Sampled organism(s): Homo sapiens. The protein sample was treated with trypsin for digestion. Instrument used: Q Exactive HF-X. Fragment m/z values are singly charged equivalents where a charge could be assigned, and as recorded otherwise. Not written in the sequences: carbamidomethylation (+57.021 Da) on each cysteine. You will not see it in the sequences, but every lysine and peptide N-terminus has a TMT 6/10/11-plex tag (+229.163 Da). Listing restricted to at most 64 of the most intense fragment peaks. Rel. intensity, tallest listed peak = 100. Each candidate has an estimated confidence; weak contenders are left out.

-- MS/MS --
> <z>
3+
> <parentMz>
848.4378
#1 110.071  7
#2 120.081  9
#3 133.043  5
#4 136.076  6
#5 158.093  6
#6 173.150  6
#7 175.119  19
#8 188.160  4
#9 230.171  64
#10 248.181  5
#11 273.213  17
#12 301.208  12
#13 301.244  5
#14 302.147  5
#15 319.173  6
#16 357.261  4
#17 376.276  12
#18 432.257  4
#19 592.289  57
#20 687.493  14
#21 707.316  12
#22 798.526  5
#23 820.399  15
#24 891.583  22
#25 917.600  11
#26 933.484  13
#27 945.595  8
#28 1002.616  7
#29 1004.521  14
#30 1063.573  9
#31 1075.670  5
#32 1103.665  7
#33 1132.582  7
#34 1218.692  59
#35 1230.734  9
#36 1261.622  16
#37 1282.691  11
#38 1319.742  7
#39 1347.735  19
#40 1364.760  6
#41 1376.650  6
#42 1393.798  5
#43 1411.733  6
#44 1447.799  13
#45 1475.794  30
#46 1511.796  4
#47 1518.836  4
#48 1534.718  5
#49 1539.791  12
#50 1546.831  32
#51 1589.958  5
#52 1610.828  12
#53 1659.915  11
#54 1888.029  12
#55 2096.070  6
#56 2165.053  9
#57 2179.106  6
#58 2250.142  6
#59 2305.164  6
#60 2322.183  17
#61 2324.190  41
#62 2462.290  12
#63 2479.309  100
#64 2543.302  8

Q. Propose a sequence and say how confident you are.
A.
1. AM(ox)KGFGTDEQAIIDCLGSR	99%

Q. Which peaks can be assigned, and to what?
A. cleaved tag at 230.17 | b8-CH4SO at 1218.69 | y5 at 592.29 | b11-CH4SO at 1546.83 | b10-CH4SO at 1475.79 | b9-CH4SO at 1347.74 | y1 at 175.12 | a1 at 273.21 | y11 at 1261.62 | y7 at 820.40 | y9 at 1004.52 | y8 at 933.48 | b11 at 1610.83 | b14-CH4SO at 1888.03 | b1 at 301.21 | y6 at 707.32 | b10 at 1539.79 | b8 at 1282.69 | b12-CH4SO at 1659.92 | Imm-F at 120.08 | b5-CH4SO at 945.60 | precursor at 2543.30 | b6-CH4SO at 1002.62 | b7-CH4SO at 1103.67 | y10 at 1132.58 | y17 at 2096.07 | y3 at 319.17 | y1-NH3 at 158.09 | y12 at 1376.65 | y18-CH4SO at 2179.11 | b9 at 1411.73 | Imm-C(cam) at 133.04 | y3-NH3 at 302.15 | y14 at 1534.72 | b4-CH4SO at 798.53 | y4 at 432.26 | a10 at 1511.80

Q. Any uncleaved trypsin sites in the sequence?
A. It contains 1, located after K3.